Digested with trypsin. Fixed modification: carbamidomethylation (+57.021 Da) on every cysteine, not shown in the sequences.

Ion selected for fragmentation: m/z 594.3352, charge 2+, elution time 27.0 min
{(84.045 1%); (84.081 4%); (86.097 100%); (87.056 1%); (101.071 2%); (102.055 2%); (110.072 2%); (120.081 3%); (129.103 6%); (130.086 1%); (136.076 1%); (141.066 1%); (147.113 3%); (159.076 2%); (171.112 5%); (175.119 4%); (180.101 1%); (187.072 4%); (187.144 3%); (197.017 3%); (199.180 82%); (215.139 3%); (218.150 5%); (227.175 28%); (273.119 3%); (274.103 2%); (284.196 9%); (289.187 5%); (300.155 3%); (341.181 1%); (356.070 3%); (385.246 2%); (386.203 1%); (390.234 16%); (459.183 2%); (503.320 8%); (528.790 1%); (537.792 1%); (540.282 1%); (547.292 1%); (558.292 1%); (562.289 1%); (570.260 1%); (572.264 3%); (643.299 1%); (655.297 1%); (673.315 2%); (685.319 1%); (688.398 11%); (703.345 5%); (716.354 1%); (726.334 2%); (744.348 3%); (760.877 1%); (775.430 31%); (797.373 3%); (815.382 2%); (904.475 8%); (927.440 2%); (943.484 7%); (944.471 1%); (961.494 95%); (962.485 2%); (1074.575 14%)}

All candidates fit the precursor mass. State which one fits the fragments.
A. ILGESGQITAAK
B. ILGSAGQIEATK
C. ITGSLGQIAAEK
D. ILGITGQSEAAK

A, sequence ILGESGQITAAK.

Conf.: confident
What each peak is: 147.113 = y1; 218.150 = y2; 289.187 = y3; 390.234 = y4; 503.320 = y5; 688.398 = y7; 775.430 = y8; 904.475 = y9; 961.494 = y10; 1074.575 = y11; 537.792 = y11^2+; 227.175 = b2; 284.196 = b3; 129.103 = y1-H2O; 130.086 = y1-NH3; 943.484 = y10-H2O; 944.471 = y10-NH3; 528.790 = y11-H2O^2+; 199.180 = a2; 159.076 = int(GE-CO); 171.112 = int(LG); 187.072 = int(GE); 187.144 = int(IT-CO); 215.139 = int(IT); 273.119 = int(SGQ); 274.103 = int(GES); 300.155 = int(LGE); 386.203 = int(SGQI); 84.045 = Imm-E-H2O; 84.081 = Imm-K-NH3; 86.097 = Imm-L/I; 101.071 = Imm-Q; 102.055 = Imm-E